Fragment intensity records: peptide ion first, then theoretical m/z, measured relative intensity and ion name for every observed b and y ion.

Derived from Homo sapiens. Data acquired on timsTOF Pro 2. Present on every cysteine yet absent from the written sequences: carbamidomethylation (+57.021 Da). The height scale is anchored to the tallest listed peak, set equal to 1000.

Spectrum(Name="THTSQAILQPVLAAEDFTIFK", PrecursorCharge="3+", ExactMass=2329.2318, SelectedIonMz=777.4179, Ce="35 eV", ions=[(675.869, 1000, "y12++"), (1041.525, 987, "y9+"), (739.373, 961, "b7+"), (680.883, 784, "b13++"), (980.516, 726, "b9+"), (655.381, 699, "y5+"), (539.288, 673, "b10++"), (370.190, 654, "b7++"), (490.762, 595, "b9++"), (626.289, 542, "b6+"), (426.732, 536, "b8++"), (555.252, 523, "b5+"), (852.457, 523, "b8+"), (770.408, 516, "y6+"), (577.808, 405, "y10++"), (294.181, 386, "y2+"), (508.313, 379, "y4+"), (962.494, 373, "b18++"), (970.488, 359, "y8+"), (627.342, 353, "y11++"), (1350.730, 294, "y12+"), (899.451, 281, "y7+"), (1154.609, 274, "y10+"), (588.822, 255, "b11++"), (1077.569, 242, "b10+"), (1176.637, 222, "b11+"), (1092.570, 209, "b20++"), (1253.678, 150, "y11+")])

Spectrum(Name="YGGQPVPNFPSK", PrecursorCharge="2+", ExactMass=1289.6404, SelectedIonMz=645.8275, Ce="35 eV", ions=[(689.362, 1000, "y6+"), (885.483, 551, "y8+"), (406.172, 497, "b4+"), (331.198, 478, "y3+"), (278.114, 276, "b3+"), (478.266, 244, "y4+"), (960.457, 231, "b9+"), (503.225, 208, "b5+"), (699.346, 196, "b7+"), (788.430, 183, "y7+"), (221.092, 173, "b2+"), (1127.584, 138, "y11+"), (813.389, 103, "b8+"), (602.293, 77, "b6+"), (592.309, 32, "y5+")])

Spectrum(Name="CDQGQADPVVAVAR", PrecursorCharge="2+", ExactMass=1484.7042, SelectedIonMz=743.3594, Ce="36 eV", ions=[(897.515, 1000, "y9+"), (1070.457, 885, "b10+"), (461.145, 803, "b4+"), (404.123, 771, "b3+"), (515.330, 721, "y5+"), (826.478, 606, "y8+"), (711.451, 394, "y7+")])

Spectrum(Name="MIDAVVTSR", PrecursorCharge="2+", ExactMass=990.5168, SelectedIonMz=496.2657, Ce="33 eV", ions=[(462.267, 1000, "y4+"), (561.336, 779, "y5+"), (747.400, 651, "y7+"), (632.373, 616, "y6+"), (363.199, 604, "y3+"), (860.484, 546, "y8+")])

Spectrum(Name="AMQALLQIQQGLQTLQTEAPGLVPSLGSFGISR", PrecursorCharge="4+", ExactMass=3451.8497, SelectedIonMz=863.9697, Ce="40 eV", ions=[(510.777, 1000, "y10++"), (402.181, 589, "b4+"), (331.143, 561, "b3+"), (693.891, 542, "y14++"), (579.325, 421, "y5+"), (836.462, 308, "y8+"), (1020.547, 280, "y10+"), (869.491, 271, "b8+"), (723.378, 215, "y7+"), (923.495, 215, "y9+"), (997.550, 196, "b9+")])

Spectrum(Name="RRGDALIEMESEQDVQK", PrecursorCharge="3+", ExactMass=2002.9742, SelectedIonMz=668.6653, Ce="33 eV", ions=[(694.335, 1000, "b12++"), (929.442, 984, "b16++"), (374.240, 969, "y3+"), (417.204, 646, "y7++"), (758.365, 592, "b13++"), (815.878, 577, "b14++"), (456.257, 516, "b8++"), (1042.546, 454, "b9+"), (1222.526, 438, "y10+"), (865.412, 362, "b15++"), (911.506, 346, "b8+"), (521.777, 315, "b9++"), (485.258, 277, "b4+"), (962.443, 238, "y8+"), (833.400, 208, "y7+"), (617.325, 161, "y5+")])

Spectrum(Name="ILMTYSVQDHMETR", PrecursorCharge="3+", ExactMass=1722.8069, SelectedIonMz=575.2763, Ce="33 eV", ions=[(673.309, 1000, "y5+"), (536.250, 470, "y4+"), (551.751, 429, "y9++"), (1265.558, 409, "y10+"), (633.283, 389, "y10++"), (683.806, 369, "y11++"), (749.327, 369, "y12++"), (916.394, 364, "y7+"), (788.336, 263, "y6+"), (1102.495, 252, "y9+"), (405.209, 237, "y3+"), (1015.463, 177, "y8+")])

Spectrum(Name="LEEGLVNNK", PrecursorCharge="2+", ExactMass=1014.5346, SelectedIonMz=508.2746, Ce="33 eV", ions=[(375.199, 1000, "y3+"), (243.134, 675, "b2+"), (261.156, 590, "y2+"), (474.267, 464, "y4+"), (773.415, 446, "y7+"), (755.393, 422, "b7+"), (429.198, 367, "b4+"), (587.351, 283, "y5+"), (372.177, 265, "b3+"), (644.373, 199, "y6+"), (902.458, 151, "y8+")])

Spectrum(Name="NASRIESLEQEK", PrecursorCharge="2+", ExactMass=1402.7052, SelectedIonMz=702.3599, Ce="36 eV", ions=[(758.379, 1000, "b7+"), (533.257, 947, "y4+"), (1000.506, 658, "b9+"), (404.214, 645, "y3+"), (871.463, 605, "b8+"), (671.347, 500, "b6+"), (862.415, 276, "y7+"), (1131.600, 263, "y9+"), (975.499, 132, "y8+")])

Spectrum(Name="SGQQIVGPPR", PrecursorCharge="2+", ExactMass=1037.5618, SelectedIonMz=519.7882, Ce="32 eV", ions=[(426.246, 1000, "y4+"), (638.398, 685, "y6+"), (525.314, 579, "y5+"), (401.178, 384, "b4+"), (369.224, 366, "y3+"), (273.119, 343, "b3+"), (613.330, 269, "b6+"), (514.262, 194, "b5+"), (766.457, 148, "y7+"), (864.457, 93, "b9+")])